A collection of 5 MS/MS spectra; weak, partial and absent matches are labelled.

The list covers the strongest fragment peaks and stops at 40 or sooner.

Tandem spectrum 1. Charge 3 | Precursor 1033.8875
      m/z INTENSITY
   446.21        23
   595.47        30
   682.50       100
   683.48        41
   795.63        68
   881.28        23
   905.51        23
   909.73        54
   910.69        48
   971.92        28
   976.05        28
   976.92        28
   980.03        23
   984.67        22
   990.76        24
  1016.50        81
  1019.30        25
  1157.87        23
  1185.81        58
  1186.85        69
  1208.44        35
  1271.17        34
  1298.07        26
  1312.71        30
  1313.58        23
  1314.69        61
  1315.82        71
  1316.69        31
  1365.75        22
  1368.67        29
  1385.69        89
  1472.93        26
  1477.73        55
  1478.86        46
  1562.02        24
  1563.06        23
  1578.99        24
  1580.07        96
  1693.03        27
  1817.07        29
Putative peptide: none found

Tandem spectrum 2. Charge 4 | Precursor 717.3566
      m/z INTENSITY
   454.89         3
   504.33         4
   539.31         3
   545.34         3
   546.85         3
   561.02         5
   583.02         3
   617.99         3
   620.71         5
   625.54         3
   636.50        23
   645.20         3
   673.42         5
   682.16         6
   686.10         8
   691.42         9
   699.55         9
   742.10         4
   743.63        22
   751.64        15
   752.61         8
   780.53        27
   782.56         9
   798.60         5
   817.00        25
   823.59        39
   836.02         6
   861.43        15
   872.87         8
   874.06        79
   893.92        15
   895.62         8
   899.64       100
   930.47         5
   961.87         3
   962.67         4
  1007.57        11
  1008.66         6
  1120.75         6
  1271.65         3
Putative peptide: GIDIEGVSHVINFDVPNDIDFFTHR[+10.0083] - secure
Share of listed intensity explained: 78%; Source protein: DEAD-box ATP-dependent RNA helicase CshB (cshB, A0A0H3KGR0); Protein positions: 306-330; Organism: Staphylococcus aureus; Stretches of unproven order: G1-I2, G6-H9, P16-R25
Fragment annotation: 454.89 is b9++, 504.33 is b10++, 561.02 is b11++, 617.99 is b12++, 636.50 is y10++, 686.10 is y11++, 691.42 is b13++, 699.55 is y17+++ or y5-H2O, 743.63 is y12++, 780.53 is y20+++, 798.60 is b15++, 817.00 is y13++, 823.59 is y21+++, 861.43 is y22+++, 874.06 is y14++, 899.64 is y23+++, 930.47 is y15++, 1007.57 is b10, 1008.66 is b10 isotope, 1120.75 is b11, 1271.65 is y10

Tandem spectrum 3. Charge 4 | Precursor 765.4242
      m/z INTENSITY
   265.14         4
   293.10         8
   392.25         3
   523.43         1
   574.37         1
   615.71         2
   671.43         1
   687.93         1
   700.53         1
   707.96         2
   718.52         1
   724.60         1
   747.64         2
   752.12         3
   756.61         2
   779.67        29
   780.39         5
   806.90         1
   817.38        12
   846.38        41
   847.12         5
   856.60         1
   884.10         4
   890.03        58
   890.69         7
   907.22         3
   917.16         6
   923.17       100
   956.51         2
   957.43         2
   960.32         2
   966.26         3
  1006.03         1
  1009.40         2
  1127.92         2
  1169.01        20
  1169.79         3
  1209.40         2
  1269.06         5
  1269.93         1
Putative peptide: YEVMSIPTLIVFK[+8.0142]DGQPVDK[+8.0142]VVGFQPK[+8.0142] - probable
Share of listed intensity explained: 80%; Source protein: Thioredoxin (trxA, P0A0K6); Protein positions: 67-93; Organism: Staphylococcus aureus; Stretches of unproven order: P7-K27
Fragment annotation: 265.14 is a2, 293.10 is b2, 392.25 is b3, 779.67 is y21+++, 817.38 is y22+++, 846.38 is y23+++, 890.03 is y24+++, 923.17 is y25+++, 966.26 is y26+++, 1169.01 is y21++, 1269.06 is y23++

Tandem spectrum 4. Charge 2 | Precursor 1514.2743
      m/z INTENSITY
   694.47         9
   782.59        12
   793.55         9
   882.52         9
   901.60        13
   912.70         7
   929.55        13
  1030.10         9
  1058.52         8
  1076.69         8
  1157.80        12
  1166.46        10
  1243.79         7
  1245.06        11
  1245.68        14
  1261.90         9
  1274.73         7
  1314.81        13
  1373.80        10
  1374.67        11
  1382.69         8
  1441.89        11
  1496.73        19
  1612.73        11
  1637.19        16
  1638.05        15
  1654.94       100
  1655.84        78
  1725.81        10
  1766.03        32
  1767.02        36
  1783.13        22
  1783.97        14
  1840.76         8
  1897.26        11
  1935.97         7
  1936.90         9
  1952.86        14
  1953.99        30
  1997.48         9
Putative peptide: ITEDVLEQFGIQPNEASQFVNTIADIK[+8.0142] - uncertain
Fragment annotation: 782.59 is y7, 1058.52 is b9-NH3, 1243.79 is y11, 1245.68 is b11, 1314.81 is y12, 1373.80 is b12, 1374.67 is b12 isotope, 1654.94 is y15, 1655.84 is y15 isotope, 1766.03 is y16-NH3, 1767.02 is y16-NH3 isotope, 1783.13 is y16, 1783.97 is y16 isotope, 1935.97 is y18-NH3, 1936.90 is y18-NH3 isotope

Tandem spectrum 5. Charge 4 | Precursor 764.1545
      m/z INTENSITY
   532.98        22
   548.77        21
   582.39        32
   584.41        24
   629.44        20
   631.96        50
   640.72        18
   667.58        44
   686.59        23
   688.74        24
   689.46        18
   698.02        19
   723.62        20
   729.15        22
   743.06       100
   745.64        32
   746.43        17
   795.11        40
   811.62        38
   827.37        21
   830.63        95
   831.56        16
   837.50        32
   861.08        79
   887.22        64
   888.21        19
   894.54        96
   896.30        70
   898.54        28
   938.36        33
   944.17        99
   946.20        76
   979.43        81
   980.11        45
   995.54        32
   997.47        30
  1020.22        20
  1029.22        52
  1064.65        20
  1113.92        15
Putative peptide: R[+10.0083]IQEVEGLEVVAVNDLTDDDMLAHLLK[+8.0142] - probable
Share of listed intensity explained: 31%; Stretches of unproven order: R1-E9, N14-T17, D18-K27
Fragment annotation: 532.98 is b9++, 582.39 is b10++, 631.96 is b11++, 667.58 is b12++, 811.62 is y14++, 861.08 is y15++, 896.30 is y16++, 938.36 is b17++, 946.20 is y17++, 995.54 is y18++, 1064.65 is b9

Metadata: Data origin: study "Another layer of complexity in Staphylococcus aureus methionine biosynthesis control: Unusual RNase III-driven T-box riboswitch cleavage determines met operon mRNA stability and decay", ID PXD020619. The biological source of the sample is Staphylococcus aureus subsp. aureus str. Newman. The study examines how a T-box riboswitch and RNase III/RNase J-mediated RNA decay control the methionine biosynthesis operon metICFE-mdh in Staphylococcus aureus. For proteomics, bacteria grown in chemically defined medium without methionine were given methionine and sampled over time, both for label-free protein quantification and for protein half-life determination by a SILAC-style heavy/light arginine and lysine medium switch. Enzyme: trypsin. Fragments were measured at unit resolution, so match them within 0.5 m/z.